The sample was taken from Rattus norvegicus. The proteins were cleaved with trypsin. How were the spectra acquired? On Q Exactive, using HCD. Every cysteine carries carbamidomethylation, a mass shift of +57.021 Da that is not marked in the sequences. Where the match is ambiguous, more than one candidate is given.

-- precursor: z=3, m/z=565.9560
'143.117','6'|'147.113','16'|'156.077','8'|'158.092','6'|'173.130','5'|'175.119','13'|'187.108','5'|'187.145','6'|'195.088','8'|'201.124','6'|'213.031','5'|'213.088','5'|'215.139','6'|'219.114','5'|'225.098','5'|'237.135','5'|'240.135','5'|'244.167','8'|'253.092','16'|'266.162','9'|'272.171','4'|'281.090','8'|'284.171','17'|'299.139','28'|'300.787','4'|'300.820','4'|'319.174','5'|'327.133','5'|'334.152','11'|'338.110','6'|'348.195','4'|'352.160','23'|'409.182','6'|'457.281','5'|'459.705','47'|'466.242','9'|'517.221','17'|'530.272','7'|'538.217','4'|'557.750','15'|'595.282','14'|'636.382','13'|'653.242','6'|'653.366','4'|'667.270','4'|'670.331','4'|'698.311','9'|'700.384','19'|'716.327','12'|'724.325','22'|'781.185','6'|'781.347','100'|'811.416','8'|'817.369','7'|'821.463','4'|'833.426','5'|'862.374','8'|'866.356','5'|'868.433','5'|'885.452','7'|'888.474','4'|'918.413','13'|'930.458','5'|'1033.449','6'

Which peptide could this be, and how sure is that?
* YYKENLGQGIM[+15.9949]VHK [almost certain]

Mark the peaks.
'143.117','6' unknown|'147.113','16' y1|'156.077','8' unknown|'158.092','6' unknown|'173.130','5' unknown|'175.119','13' unknown|'187.108','5' unknown|'187.145','6' unknown|'195.088','8' unknown|'201.124','6' unknown|'213.031','5' unknown|'213.088','5' unknown|'215.139','6' unknown|'219.114','5' b3-H2O++|'225.098','5' unknown|'237.135','5' unknown|'240.135','5' unknown|'244.167','8' unknown|'253.092','16' unknown|'266.162','9' y2-H2O|'272.171','4' unknown|'281.090','8' unknown|'284.171','17' y2|'299.139','28' a2|'300.787','4' unknown|'300.820','4' unknown|'319.174','5' unknown|'327.133','5' b2|'334.152','11' unknown|'338.110','6' unknown|'348.195','4' unknown|'352.160','23' unknown|'409.182','6' unknown|'457.281','5' unknown|'459.705','47' unknown|'466.242','9' unknown|'517.221','17' unknown|'530.272','7' y4|'538.217','4' unknown|'557.750','15' unknown|'595.282','14' unknown|'636.382','13' y6-CH4SO|'653.242','6' unknown|'653.366','4' unknown|'667.270','4' unknown|'670.331','4' unknown|'698.311','9' b5|'700.384','19' y6|'716.327','12' unknown|'724.325','22' unknown|'781.185','6' unknown|'781.347','100' unknown|'811.416','8' y7-NH3|'817.369','7' unknown|'821.463','4' y8-CH4SO|'833.426','5' unknown|'862.374','8' unknown|'866.356','5' unknown|'868.433','5' b7|'885.452','7' y8|'888.474','4' unknown|'918.413','13' unknown|'930.458','5' unknown|'1033.449','6' unknown